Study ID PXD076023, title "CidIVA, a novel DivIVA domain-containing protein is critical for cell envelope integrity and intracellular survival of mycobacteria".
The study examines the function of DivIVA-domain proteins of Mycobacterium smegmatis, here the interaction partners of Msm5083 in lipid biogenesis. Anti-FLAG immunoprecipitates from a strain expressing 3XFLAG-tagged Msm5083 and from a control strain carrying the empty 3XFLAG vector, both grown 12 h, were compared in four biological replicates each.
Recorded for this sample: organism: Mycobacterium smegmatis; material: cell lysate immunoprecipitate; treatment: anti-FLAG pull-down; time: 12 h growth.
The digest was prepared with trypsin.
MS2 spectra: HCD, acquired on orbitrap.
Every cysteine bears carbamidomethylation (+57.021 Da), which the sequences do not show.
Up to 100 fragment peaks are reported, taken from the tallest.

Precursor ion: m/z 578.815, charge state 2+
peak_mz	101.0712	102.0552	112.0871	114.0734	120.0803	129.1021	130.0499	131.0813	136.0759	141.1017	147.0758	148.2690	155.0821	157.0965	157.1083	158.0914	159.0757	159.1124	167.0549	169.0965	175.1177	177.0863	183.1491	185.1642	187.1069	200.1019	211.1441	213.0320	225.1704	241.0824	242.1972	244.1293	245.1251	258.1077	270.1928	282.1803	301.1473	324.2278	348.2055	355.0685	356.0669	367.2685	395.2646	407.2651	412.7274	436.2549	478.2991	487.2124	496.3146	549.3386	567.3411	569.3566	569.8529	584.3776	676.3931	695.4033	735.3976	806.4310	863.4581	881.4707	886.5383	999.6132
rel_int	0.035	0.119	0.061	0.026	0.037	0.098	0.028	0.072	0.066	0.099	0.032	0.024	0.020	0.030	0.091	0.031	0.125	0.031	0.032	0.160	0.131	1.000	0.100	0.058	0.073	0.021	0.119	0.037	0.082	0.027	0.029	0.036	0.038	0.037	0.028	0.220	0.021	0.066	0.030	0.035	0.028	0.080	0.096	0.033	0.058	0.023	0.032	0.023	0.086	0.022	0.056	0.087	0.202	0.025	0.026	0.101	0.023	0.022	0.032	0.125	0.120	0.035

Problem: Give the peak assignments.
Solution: 177.0863: y2 +SA, 169.0965: b2 +AP, 282.1803: b3 +L, 395.2646: b4 +I, 496.3146: b5 +T, 695.4033: b7 +AQ, 881.4707: b9 +EG, 159.0757: y2-H2O, 478.2991: b5-H2O, 549.3386: b6-H2O, 806.4310: b8-H2O, 863.4581: b9-H2O, 141.1017: a2, 367.2685: a4, 129.1021: GV-CO internal, 157.0965: GV internal, 159.1124: VS-CO internal, 183.1491: PL-CO internal, 187.1069: VS internal, 200.1019: AQ internal, 211.1441: PL internal, 244.1293: GVS internal, 258.1077: QE internal, 301.1473: TAQ internal, 324.2278: PLI internal, 101.0712: imm Q, 102.0552: imm E

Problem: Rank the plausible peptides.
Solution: APLITAQEGVSA (firm)